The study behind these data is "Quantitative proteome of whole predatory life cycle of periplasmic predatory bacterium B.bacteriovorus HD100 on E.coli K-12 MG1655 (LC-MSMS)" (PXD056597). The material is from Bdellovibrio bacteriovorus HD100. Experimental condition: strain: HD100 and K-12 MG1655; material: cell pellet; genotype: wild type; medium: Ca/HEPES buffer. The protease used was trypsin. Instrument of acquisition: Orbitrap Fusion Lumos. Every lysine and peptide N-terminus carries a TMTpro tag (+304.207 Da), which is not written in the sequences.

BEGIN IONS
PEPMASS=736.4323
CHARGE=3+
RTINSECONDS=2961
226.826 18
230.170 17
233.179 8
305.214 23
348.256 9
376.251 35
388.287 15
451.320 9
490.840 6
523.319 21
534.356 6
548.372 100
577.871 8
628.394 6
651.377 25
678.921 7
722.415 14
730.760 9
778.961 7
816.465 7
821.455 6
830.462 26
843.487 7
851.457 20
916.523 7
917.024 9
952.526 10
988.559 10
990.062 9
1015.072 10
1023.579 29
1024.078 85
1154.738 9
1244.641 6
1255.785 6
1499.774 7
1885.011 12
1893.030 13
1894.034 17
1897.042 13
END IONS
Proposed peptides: {"AFQAETTSSKPK": "confident, 99%"}
Molecular formula: C80[13C]21H166N18[15N]6O29
Theoretical neutral mass: 2206.2779 Da
Precursor mass error: -1.3 ppm
Backbone bonds with an ion: 11 of 11
Protein: Leucine--tRNA ligase (leuS, Q6MQU3)
Location: 21-32
Observed mass: 2206.275 Da
Residues the ladder does not order: none
Assignments:
305.214,intact tag
348.256,a1
376.251,b1
451.320,y1
490.840,y3^2
523.319,b2
534.356,y4^2
548.372,y2
577.871,y5^2
628.394,y6^2
651.377,b3
678.921,y7^2
722.415,b4
730.760,prec-17^3
778.961,y9^2
821.455,b10-18^2
830.462,b10^2
851.457,b5
916.523,y11^2
917.024,y11^2+i
1154.738,y5
1255.785,y6